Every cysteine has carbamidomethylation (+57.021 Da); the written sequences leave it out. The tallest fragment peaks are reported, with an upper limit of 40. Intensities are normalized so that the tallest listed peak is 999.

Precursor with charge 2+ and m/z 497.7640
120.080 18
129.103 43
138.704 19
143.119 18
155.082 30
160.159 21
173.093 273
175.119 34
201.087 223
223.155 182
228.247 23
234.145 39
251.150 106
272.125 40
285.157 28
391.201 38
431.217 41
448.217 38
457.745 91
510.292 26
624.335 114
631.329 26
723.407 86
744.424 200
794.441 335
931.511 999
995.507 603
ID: AEAVNYISK (near certain)
PTMs: none
Molecular formula: C44H71N11O15
Mass error: +0.3 ppm
Explained intensity: 35%
Backbone bonds with an ion: 5 of 8
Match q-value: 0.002
From protein: HEAT repeat-containing protein 1 (LOC113501109, A0A7E5WB88)
Species: Trichoplusia ni
Order taken from the database: A1-E2, Y6-I7, S8-K9
Peaks accounted for:
129.103	y1-18
173.093	a2
201.087	b2
234.145	y2
272.125	b3
285.157	int AVN
391.201	int NYI
448.217	int AVNY
510.292	y4
624.335	y5
723.407	y6
794.441	y7

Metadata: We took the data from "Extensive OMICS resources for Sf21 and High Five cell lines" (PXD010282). Organisms in this study: Spodoptera frugiperda and Trichoplusia ni. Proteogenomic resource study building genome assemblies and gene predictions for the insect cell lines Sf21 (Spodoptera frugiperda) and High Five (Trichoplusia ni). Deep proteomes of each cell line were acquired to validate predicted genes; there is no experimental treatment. The sample: strain: High Five; material: cells; extract: tryptic peptides, high pH reversed-phase prefractionated; method: MaxQuant Andromeda peak list, HCD FTMS. Digestion: trypsin. Fragment m/z values are singly charged equivalents where a charge could be assigned, and as recorded otherwise.